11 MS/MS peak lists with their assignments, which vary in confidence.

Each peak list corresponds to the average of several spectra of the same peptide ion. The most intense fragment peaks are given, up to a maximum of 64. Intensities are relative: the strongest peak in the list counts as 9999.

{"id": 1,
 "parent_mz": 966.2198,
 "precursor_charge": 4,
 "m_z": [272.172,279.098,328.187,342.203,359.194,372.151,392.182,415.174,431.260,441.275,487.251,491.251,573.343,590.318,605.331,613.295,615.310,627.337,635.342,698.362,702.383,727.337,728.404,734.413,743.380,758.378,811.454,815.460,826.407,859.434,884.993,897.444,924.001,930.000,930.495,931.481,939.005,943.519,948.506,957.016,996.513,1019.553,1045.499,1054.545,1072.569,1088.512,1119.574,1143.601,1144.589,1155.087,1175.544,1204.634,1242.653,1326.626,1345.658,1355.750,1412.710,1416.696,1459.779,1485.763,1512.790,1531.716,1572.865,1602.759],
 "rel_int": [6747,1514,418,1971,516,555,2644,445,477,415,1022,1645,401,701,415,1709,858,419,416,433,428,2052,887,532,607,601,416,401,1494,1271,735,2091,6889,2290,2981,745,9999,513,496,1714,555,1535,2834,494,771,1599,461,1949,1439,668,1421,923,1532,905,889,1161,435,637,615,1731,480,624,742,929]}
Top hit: VVRFMSDASIYAFLSMEQAIADAGLSPEAYQNNPR
Estimated probability: 0.60
Runners-up: another sequence or form, probability 0.40
Fragment assignments: {"272.17": "y2", "702.38": "b6-H2O", "1088.51": "y9", "1175.54": "y10", "1345.66": "y12", "1416.70": "y13", "1531.72": "y14", "1602.76": "y15"}

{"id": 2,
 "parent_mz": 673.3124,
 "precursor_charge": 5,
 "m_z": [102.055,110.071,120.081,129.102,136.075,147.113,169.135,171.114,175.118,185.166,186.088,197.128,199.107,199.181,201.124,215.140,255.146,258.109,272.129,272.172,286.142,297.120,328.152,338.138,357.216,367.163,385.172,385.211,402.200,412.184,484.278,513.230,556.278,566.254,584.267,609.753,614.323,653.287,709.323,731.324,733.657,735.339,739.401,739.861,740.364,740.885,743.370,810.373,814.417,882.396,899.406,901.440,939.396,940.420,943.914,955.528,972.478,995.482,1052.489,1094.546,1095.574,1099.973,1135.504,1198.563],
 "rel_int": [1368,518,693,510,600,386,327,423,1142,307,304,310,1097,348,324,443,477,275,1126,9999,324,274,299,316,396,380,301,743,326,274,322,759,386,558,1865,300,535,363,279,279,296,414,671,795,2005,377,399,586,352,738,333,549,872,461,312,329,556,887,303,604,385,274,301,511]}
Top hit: GQAPEEIIM[Oxidation]DQHEEIEAVEPEASAEQVDPR
Estimated probability: 0.90
Fragment assignments: {"102.06": "immonium E", "110.07": "immonium H", "175.12": "y1", "186.09": "b2", "255.15": "y2-NH3", "272.17": "y2", "385.17": "internal PEAS", "614.32": "y5", "740.36": "y14-H2O²⁺", "743.37": "y6", "814.42": "y7", "901.44": "y8", "972.48": "y9", "1198.56": "y11"}

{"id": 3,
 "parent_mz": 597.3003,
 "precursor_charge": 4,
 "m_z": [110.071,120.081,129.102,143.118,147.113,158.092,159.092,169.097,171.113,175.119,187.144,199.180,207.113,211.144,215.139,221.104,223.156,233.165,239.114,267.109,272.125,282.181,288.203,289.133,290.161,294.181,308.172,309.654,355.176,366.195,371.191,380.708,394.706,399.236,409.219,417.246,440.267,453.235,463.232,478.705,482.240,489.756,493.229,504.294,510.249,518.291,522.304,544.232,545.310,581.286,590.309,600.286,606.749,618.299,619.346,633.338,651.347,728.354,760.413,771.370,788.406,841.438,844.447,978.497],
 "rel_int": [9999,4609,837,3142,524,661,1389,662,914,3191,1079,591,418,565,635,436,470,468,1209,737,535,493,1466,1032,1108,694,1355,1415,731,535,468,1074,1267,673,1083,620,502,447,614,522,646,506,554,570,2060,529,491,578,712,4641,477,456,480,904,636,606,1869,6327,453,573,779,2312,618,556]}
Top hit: EVM[Oxidation]PERGIHTLEHLFAGFMR
Estimated probability: 0.90
Fragment assignments: {"110.07": "immonium H", "120.08": "immonium F", "143.12": "internal GI-CO", "158.09": "y1-NH3", "171.11": "internal GI", "175.12": "y1", "187.14": "internal TL-CO", "215.14": "internal TL", "221.10": "internal HT-H2O", "239.11": "internal HT", "267.11": "internal EH", "289.13": "y2-NH3", "308.17": "internal GIH", "409.22": "internal GIHT", "489.76": "y8²⁺", "510.25": "y4", "581.29": "y5", "728.35": "y6", "841.44": "y7", "978.50": "y8"}

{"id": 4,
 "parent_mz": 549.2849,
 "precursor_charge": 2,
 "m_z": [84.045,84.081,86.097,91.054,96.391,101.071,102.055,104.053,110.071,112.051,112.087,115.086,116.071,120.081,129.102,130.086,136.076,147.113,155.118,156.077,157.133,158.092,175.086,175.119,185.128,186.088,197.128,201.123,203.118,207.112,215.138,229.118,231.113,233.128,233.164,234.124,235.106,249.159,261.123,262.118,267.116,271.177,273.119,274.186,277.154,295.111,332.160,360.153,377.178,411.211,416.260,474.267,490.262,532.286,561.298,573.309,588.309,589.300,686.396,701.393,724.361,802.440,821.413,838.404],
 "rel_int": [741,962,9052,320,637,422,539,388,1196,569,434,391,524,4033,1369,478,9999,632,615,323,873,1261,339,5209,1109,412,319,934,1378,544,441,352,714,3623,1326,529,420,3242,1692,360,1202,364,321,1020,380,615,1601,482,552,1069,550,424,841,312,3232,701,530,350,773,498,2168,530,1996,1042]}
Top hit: YLPYAISDR
Estimated probability: 0.99
Fragment assignments: {"86.10": "immonium L/I", "112.09": "immonium R-NH3", "136.08": "immonium Y", "157.13": "internal AI-CO", "158.09": "y1-NH3", "175.12": "y1", "185.13": "internal AI", "201.12": "internal IS", "207.11": "internal YA-CO", "233.13": "internal PY-CO", "235.11": "internal YA", "249.16": "a2", "261.12": "internal PY", "273.12": "y2-NH3", "277.15": "b2", "332.16": "internal PYA", "360.15": "y3-NH3", "377.18": "y3", "411.21": "y7²⁺", "490.26": "y4", "561.30": "y5", "724.36": "y6", "821.41": "y7"}

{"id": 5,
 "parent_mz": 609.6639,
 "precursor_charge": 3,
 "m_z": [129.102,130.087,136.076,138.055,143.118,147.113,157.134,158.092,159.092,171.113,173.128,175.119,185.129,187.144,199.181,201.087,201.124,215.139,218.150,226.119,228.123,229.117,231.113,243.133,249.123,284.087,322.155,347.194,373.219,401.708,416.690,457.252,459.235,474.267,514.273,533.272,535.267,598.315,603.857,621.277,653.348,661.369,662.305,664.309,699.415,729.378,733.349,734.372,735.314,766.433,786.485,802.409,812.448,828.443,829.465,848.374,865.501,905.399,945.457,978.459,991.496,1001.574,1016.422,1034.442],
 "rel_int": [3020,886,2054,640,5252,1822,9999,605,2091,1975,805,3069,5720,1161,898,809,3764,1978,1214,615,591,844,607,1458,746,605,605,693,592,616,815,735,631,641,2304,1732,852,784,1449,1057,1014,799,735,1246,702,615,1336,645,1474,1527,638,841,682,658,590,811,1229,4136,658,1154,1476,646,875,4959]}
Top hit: WYRDNPLVIRGPGAGR
Estimated probability: 0.99
Fragment assignments: {"136.08": "immonium Y", "158.09": "y1-NH3", "159.09": "immonium W", "175.12": "y1", "226.12": "internal PGA", "322.16": "a2", "416.69": "b6²⁺", "457.25": "y5", "514.27": "y6", "603.86": "y12²⁺", "621.28": "b4", "653.35": "y7-NH3", "661.37": "y13²⁺", "735.31": "b5", "766.43": "y8-NH3", "865.50": "y9-NH3", "945.46": "b7"}

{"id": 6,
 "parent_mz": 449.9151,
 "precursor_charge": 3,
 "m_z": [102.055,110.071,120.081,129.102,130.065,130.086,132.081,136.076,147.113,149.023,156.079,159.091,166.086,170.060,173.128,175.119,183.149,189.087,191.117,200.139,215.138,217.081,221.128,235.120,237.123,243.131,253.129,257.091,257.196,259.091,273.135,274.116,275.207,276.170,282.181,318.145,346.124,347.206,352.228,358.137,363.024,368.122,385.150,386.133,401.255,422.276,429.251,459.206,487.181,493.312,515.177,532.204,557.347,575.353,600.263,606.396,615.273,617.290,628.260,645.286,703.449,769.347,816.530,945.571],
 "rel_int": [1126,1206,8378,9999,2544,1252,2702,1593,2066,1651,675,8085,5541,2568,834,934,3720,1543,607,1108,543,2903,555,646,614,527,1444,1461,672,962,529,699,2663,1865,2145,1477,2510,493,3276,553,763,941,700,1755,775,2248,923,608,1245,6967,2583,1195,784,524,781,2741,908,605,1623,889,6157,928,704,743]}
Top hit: WSEELPIAFKK
Estimated probability: 0.99
Fragment assignments: {"102.06": "immonium E", "120.08": "immonium F", "129.10": "y1-H2O", "130.09": "y1-NH3", "147.11": "y1", "159.09": "immonium W", "257.20": "y2-H2O", "274.12": "b2", "275.21": "y2", "282.18": "internal PIA", "346.12": "internal SEE", "347.21": "internal AFK", "352.23": "y6²⁺", "385.15": "b3-H2O", "422.28": "y3", "429.25": "internal PIAF", "459.21": "internal SEEL", "493.31": "y4", "532.20": "b4", "557.35": "internal PIAFK", "606.40": "y5", "617.29": "a5", "645.29": "b5", "703.45": "y6", "816.53": "y7", "945.57": "y8"}

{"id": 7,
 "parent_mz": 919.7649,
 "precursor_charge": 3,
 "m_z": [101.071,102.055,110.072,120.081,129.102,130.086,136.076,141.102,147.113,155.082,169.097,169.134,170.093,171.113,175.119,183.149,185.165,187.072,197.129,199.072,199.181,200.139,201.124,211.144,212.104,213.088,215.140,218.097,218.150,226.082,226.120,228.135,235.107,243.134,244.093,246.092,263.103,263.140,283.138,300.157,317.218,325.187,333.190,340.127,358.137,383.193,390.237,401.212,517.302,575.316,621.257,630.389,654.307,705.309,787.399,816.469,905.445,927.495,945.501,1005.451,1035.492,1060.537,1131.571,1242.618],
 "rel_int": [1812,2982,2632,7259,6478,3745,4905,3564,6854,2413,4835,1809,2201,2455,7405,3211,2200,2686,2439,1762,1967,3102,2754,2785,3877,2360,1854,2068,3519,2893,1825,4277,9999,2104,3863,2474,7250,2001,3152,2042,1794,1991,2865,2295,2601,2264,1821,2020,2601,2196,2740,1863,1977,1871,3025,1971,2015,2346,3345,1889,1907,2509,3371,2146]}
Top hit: DFLPGM[Oxidation]LDATAGGVVQADEQLLESAR with a potassium ion in place of a proton (+37.956 Da); the site is not settled
Estimated probability: 0.90
Fragment assignments: {"101.07": "immonium Q", "102.06": "immonium E", "120.08": "immonium F", "175.12": "y1", "235.11": "a2", "263.10": "b2", "333.19": "y3", "575.32": "y5", "816.47": "y7", "927.50": "y8-H2O", "945.50": "y8", "1060.54": "y9", "1131.57": "y10"}

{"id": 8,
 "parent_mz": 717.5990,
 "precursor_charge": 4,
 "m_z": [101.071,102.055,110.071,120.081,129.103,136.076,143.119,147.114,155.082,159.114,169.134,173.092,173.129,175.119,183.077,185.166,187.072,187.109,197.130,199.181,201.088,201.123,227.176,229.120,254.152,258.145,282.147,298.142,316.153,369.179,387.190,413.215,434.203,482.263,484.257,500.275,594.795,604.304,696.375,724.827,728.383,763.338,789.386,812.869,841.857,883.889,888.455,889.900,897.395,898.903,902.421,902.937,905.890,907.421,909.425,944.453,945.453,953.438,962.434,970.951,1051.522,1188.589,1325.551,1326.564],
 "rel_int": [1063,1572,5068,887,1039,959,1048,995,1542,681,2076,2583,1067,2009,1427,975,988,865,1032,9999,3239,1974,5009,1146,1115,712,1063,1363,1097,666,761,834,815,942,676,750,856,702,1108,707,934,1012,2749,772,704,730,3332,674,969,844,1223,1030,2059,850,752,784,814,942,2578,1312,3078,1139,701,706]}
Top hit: EAVEAVL[Oxidation]AQHGLADC[Carbamidomethyl]VHYVGQAVSGDR
Estimated probability: 0.90
Fragment assignments: {"101.07": "immonium Q", "102.06": "a1", "110.07": "immonium H", "136.08": "immonium Y", "173.09": "a2", "175.12": "y1", "183.08": "b2-H2O", "201.09": "b2", "258.15": "internal AVS", "282.15": "b3-H2O", "434.20": "y4", "594.80": "y11²⁺", "604.30": "y6", "728.38": "b7", "789.39": "y8", "888.46": "y9", "902.42": "y17²⁺", "902.94": "y17²⁺ 13C", "962.43": "y18-NH3²⁺", "970.95": "y18²⁺", "1051.52": "y10", "1188.59": "y11"}

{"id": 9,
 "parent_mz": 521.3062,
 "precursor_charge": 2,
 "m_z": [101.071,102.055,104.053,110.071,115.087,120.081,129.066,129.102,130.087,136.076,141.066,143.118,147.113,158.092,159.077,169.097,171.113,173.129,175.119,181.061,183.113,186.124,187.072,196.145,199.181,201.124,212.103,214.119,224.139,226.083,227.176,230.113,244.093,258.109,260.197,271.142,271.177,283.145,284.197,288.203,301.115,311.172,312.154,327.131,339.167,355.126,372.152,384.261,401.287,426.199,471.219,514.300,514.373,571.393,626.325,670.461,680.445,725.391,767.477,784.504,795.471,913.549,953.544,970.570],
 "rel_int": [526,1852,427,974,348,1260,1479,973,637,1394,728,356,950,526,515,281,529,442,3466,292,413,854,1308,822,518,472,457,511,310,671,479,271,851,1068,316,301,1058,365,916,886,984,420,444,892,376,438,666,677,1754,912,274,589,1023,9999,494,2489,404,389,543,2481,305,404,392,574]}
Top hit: AGENVGVL[Methyl]LR
Estimated probability: 0.99
Fragment assignments: {"101.07": "a2", "102.06": "immonium E", "129.07": "b2", "158.09": "y1-NH3", "159.08": "internal GE-CO", "175.12": "y1", "186.12": "internal NV-CO", "187.07": "internal GE", "199.18": "internal VL[Methyl]-CO", "214.12": "internal NV", "226.08": "internal EN-H2O", "227.18": "internal VL[Methyl]", "230.11": "a3", "244.09": "internal EN", "258.11": "b3", "271.14": "internal NVG", "271.18": "y2-NH3", "284.20": "internal GVL[Methyl]", "288.20": "y2", "301.12": "internal GEN", "355.13": "b4-NH3", "372.15": "b4", "471.22": "b5", "514.37": "y4", "571.39": "y5", "670.46": "y6", "767.48": "y7-NH3", "784.50": "y7", "913.55": "y8", "953.54": "y9-NH3", "970.57": "y9"}

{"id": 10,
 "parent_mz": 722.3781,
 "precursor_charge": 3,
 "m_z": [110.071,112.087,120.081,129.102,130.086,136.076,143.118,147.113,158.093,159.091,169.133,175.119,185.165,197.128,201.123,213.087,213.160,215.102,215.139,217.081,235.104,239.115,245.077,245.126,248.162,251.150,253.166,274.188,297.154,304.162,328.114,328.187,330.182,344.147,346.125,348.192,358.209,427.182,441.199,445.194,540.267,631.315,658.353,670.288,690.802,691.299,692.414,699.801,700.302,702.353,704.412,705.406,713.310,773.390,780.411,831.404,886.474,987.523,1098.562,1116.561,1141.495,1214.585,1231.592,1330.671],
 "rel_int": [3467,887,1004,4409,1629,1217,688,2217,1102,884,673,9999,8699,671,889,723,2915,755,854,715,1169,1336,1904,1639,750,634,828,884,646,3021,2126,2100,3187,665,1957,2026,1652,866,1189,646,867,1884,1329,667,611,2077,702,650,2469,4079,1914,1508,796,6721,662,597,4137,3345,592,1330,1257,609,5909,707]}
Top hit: AVTELAHIVDETLAANNLDR
Estimated probability: 0.90
Fragment assignments: {"110.07": "immonium H", "112.09": "immonium R-NH3", "143.12": "a2", "158.09": "y1-NH3", "175.12": "y1", "328.11": "internal DET-H2O", "328.19": "internal IVD", "344.15": "internal VDE", "346.13": "internal DET", "445.19": "internal VDET", "631.32": "y5", "702.35": "y6", "773.39": "y7", "886.47": "y8", "987.52": "y9", "1098.56": "y10-H2O", "1116.56": "y10", "1231.59": "y11", "1330.67": "y12"}

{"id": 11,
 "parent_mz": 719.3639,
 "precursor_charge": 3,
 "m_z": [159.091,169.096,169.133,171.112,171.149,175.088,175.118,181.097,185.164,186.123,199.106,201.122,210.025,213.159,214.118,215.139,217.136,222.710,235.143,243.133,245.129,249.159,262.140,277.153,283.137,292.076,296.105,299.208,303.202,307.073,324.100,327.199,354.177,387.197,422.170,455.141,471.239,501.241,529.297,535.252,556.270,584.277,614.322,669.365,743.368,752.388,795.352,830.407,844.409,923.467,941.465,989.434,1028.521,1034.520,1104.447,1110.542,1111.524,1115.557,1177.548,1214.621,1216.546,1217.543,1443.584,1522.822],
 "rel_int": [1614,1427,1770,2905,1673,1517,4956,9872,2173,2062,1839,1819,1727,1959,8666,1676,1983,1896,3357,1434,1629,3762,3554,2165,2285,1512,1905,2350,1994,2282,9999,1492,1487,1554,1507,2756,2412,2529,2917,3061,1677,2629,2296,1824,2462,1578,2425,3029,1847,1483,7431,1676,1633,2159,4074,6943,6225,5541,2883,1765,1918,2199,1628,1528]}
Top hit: VWLN[Deamidated]RYPADVPTEINPDR
Estimated probability: 0.85
Runners-up: another sequence or form, probability 0.15
Fragment assignments: {"159.09": "immonium W", "175.12": "y1", "387.20": "y3", "471.24": "y8²⁺", "501.24": "y4", "614.32": "y5", "743.37": "y6", "844.41": "y7", "923.47": "y8-H2O", "941.47": "y8"}

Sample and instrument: Species sampled: Escherichia coli. Precursor fragmentation: HCD.